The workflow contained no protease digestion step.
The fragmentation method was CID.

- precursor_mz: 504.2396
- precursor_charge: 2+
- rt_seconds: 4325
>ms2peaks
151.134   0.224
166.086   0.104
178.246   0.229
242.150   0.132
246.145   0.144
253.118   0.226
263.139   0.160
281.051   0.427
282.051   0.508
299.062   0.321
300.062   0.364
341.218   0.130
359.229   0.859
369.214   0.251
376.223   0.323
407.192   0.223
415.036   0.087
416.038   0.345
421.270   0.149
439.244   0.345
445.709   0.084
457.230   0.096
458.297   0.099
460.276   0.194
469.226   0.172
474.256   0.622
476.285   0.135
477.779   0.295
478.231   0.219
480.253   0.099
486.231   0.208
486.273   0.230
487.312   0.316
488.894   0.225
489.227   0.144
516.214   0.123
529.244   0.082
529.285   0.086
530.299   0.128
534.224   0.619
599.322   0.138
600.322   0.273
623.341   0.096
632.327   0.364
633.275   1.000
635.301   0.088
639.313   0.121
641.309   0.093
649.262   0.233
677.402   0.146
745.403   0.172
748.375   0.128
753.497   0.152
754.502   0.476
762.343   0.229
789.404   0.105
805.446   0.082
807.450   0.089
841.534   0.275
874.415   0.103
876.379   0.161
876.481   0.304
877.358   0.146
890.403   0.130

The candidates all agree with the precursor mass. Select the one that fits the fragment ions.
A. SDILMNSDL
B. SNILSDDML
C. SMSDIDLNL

Result: C, SMSDIDLNL.

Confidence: 99%
Peak assignments:
359.229 y3
474.256 y4
534.224 b5
762.343 b7
876.379 b8
246.145 y2
341.218 y3-18
516.214 b5-18
789.404 y7
457.230 y4-17